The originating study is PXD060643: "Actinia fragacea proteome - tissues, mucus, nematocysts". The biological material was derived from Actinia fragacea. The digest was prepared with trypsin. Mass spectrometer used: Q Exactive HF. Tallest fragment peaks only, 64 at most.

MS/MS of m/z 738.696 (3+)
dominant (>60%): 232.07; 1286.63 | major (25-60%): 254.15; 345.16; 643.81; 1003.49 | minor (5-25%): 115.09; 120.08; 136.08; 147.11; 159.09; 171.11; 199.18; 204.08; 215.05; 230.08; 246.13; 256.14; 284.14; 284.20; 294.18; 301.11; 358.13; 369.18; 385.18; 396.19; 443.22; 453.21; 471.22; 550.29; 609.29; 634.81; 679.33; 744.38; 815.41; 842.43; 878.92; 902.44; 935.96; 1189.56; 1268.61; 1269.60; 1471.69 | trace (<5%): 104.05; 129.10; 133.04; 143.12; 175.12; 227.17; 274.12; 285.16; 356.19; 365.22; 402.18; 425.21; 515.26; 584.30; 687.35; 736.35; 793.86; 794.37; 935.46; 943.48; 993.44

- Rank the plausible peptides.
  AC[+57.0215]IIGLDGGAPWTSAGHANAFK
ID confidence: confident

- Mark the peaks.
  120.08 (imm. F), 129.10 (y_1-H2O), 133.04 (imm. C(cam)), 143.12 (internal IG-CO), 147.11 (y_1), 159.09 (imm. W), 171.11 (internal IG), 199.18 (internal II-CO), 204.08 (a_2), 227.17 (internal II), 230.08 (internal DGG), 232.07 (b_2), 246.13 (internal C[+57.0215]I-CO), 256.14 (internal PW-CO), 274.12 (internal C[+57.0215]I), 284.14 (internal PW), 284.20 (internal IIG), 294.18 (y_2), 301.11 (internal DGGA), 345.16 (b_3), 365.22 (y_3), 385.18 (internal PWT), 515.26 (b_5), 550.29 (y_5), 634.81 (y_12-H2O++), 643.81 (y_12++), 679.33 (y_13++), 687.35 (y_6), 736.35 (y_15++), 744.38 (y_7), 793.86 (y_16++), 794.37 (y_16++ isotope), 815.41 (y_8), 878.92 (y_18++), 902.44 (y_9), 935.46 (y_19++), 935.96 (y_19++ isotope), 1003.49 (y_10), 1189.56 (y_11), 1268.61 (y_12-H2O), 1269.60 (y_12-NH3), 1286.63 (y_12), 1471.69 (y_15)

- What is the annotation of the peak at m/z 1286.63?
  m/z 1286.63 = y_12; the last 12 residues (PWTSAGHANAFK), charge 1+.

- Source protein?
  Profilin (LOC116295971, A0A6P8HWP0, Actinia tenebrosa), residues 26 to 47.